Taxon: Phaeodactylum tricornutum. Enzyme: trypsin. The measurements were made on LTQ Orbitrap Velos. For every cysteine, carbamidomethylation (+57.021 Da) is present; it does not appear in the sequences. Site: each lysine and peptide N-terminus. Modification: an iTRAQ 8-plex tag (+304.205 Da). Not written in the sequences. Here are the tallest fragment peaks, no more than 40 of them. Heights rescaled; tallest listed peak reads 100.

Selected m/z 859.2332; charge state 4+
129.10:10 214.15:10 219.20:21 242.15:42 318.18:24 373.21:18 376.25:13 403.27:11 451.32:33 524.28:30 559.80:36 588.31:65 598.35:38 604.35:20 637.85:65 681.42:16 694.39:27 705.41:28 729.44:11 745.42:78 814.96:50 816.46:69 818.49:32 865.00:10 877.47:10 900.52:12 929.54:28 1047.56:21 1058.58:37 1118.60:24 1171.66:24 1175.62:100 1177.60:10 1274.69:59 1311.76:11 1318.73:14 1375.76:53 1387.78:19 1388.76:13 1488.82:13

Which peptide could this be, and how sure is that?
{"ALDTINDAGVLQIVAFIGFLELAFM[Oxidation]K": 0.99}

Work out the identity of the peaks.
b9 1175.62; y3 745.42; y4 816.46; b10 1274.69; y9 1375.76; LQ internal 242.15; y2 598.35; y6 1058.58; y1 451.32; b5 818.49; b4 705.41; y5 929.54; b8 1118.60; VAF internal 318.18; y7 1171.66; b7 1047.56; b3 604.35; b11 1387.78; y3++ 373.21; y3-CH4SO 681.42; y8 1318.73; b1 376.25; y10 1488.82; y9-CH4SO 1311.76; LQ-CO internal 214.15

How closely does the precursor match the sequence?
Error in ppm: -4.5 (calculated m/z 859.2371).

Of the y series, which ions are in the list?
y1, y2, y3, y4, y5, y6, y7, y8, y9 and y10.